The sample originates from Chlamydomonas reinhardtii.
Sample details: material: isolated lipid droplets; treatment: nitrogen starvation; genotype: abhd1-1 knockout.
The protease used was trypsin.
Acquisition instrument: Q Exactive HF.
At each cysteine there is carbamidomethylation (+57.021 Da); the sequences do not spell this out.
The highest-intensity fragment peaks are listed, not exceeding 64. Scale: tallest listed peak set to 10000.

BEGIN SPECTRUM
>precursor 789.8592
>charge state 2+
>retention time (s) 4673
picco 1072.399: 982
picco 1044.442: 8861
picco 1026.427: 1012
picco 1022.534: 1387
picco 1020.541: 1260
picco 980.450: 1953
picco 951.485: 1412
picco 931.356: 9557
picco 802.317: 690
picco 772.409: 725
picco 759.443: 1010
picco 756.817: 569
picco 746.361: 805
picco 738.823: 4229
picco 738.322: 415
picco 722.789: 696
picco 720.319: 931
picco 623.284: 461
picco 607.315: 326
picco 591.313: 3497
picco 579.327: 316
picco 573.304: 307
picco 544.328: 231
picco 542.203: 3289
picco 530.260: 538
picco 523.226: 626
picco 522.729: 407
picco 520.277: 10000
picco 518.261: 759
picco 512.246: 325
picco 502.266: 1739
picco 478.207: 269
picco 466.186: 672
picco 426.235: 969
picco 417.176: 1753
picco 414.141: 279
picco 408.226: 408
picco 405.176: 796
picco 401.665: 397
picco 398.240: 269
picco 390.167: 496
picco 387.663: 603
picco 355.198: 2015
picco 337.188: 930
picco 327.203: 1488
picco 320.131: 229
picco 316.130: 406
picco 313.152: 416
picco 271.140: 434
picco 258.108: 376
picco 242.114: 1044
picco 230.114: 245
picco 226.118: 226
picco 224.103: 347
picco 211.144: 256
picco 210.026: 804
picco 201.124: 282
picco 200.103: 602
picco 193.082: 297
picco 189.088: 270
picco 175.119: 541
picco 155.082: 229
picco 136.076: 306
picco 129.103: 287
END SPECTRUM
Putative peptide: HM[+15.9949]EQPYELLGATSS (high)
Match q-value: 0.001
Measured neutral mass: 1577.704 Da
Order not shown by the fragments: H1-E3, P5-Y6, L9-T12
Annotated peaks: 136.076 imm Y | 193.082 y2 | 230.114 internal GAT | 390.167 internal PYE | 414.141 b3 | 466.186 b7++ | 478.207 b4-CH4SO | 522.729 b8++ | 542.203 b4 | 738.322 b6-CH4SO | 802.317 b6 | 931.356 b7 | 980.450 b8-CH4SO | 1026.427 b8-H2O | 1044.442 b8